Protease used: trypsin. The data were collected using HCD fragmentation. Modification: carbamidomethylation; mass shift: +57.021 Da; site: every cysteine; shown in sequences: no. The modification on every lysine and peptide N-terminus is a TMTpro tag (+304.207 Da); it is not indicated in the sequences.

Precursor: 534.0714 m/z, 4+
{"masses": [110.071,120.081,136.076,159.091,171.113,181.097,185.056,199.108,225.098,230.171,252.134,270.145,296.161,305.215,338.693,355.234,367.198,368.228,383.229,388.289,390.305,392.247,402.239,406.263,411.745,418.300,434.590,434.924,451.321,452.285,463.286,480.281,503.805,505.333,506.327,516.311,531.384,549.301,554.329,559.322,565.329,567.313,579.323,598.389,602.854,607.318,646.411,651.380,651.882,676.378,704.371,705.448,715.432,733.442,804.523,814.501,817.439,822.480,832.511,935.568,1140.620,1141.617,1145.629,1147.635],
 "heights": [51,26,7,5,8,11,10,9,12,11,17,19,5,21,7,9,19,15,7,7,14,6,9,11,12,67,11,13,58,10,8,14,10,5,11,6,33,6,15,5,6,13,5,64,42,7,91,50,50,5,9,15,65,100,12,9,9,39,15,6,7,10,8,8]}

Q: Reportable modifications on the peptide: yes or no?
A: No, there is none to report.

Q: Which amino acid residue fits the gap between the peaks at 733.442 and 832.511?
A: It works out to 99.069, which fits valine (V) (residue mass 99.068).

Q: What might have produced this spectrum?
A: LLDSVPPTAISHFK (confidence 99%)

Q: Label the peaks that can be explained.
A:
110.07,immonium H
120.08,immonium F
171.11,int. PT-CO
181.10,int. PT-H2O
199.11,int. PT
225.10,int. SH
252.13,int. PTA-H2O
270.15,int. PTA
296.16,int. PPT
305.22,cleaved tag
367.20,int. PPTA
368.23,y3^2
383.23,int. PTAI
390.31,a1
402.24,y8^3
411.75,y4^2
418.30,b1
434.59,y9^3
434.92,y9^3 M+1
451.32,y1
480.28,int. PPTAI
503.81,y6^2
531.38,b2
554.33,y7^2
567.31,int. PPTAIS
598.39,y2
602.85,y8^2
607.32,int. PTAISH
646.41,b3
651.38,y9^2
651.88,y9^2 M+1
705.45,a4
715.43,b4-H2O
733.44,b4
814.50,b5-H2O
822.48,y4
832.51,b5
935.57,y5

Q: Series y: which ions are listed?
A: y1, y2, y3, y4, y5, y6, y7, y8 and y9.

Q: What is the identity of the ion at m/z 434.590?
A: The signal at m/z 434.590 corresponds to y9^3, namely the last 9 residues (PPTAISHFK), charge 3+.

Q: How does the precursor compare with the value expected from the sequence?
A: Computed m/z 534.0695, giving +3.5 ppm error.

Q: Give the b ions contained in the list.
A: b1, b2, b3, b4 and b5.